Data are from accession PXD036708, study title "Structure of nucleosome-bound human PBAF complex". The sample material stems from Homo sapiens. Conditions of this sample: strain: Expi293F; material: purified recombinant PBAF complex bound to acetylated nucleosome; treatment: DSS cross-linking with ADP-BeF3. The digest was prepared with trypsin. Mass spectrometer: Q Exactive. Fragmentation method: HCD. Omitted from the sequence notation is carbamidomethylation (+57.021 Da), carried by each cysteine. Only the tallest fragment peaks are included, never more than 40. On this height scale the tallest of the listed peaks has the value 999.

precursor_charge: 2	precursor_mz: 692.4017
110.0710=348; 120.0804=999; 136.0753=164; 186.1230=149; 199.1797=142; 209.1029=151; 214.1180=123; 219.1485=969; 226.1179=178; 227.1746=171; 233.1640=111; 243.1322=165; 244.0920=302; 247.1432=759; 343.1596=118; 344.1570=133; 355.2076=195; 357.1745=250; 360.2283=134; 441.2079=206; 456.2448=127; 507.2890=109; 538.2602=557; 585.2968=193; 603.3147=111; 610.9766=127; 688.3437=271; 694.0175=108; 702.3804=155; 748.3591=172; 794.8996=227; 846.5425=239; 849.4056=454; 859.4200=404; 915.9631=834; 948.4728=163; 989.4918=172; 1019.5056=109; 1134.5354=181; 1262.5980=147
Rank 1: LILPAPQIPPPNN - 0.80
Observed mass: 1382.789 Da
Annotation:
110.0710=348 = ?; 120.0804=999 = ?; 136.0753=164 = ?; 186.1230=149 = ?; 199.1797=142 = a2; 209.1029=151 = ?; 214.1180=123 = ?; 219.1485=969 = ?; 226.1179=178 = ?; 227.1746=171 = b2; 233.1640=111 = ?; 243.1322=165 = ?; 244.0920=302 = ?; 247.1432=759 = ?; 343.1596=118 = ?; 344.1570=133 = y3; 355.2076=195 = ?; 357.1745=250 = ?; 360.2283=134 = ?; 441.2079=206 = y4; 456.2448=127 = ?; 507.2890=109 = ?; 538.2602=557 = y5; 585.2968=193 = ?; 603.3147=111 = ?; 610.9766=127 = ?; 688.3437=271 = ?; 694.0175=108 = ?; 702.3804=155 = ?; 748.3591=172 = ?; 794.8996=227 = ?; 846.5425=239 = b8; 849.4056=454 = ?; 859.4200=404 = y8-NH3; 915.9631=834 = ?; 948.4728=163 = ?; 989.4918=172 = ?; 1019.5056=109 = ?; 1134.5354=181 = ?; 1262.5980=147 = ?